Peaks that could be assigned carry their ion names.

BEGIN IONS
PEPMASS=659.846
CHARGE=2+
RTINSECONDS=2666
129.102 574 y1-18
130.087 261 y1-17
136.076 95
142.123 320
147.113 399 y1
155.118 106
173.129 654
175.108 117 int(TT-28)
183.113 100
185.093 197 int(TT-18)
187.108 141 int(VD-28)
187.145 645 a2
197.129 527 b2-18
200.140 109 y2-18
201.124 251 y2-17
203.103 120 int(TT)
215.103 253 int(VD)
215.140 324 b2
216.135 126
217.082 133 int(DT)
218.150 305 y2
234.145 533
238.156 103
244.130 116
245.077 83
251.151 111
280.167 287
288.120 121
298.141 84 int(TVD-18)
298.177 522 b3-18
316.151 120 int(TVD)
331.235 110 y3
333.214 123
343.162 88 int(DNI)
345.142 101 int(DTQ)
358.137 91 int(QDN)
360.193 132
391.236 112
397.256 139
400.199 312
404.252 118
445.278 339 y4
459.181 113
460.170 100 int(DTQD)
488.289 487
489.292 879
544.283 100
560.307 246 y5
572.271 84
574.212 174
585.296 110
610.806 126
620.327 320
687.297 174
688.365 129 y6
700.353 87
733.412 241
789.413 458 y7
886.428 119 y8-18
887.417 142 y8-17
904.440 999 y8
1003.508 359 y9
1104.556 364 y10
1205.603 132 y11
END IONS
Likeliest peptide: ITTVDTQDNIAK
Est. probability: 0.99
PTMs: none
Elemental formula: C55H95N15O22
Intensity explained: 57%
Backbone bonds with an ion: 11 of 11
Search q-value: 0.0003
Protein match: Response regulator receiver domain protein (HMPREF0397_0773, D5RC38)
Position in protein: 139-150
Protein's organism: Fusobacterium nucleatum
Residues whose order the peaks leave open: none

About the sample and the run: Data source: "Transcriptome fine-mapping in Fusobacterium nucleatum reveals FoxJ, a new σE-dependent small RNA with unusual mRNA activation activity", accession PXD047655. Source organism: Fusobacterium nucleatum subsp. nucleatum ATCC 23726. The sample: strain: ATCC 23726; material: cells; genome: NZ_CP028109.1. The proteins were cleaved with trypsin. Acquired on Orbitrap Fusion with HCD.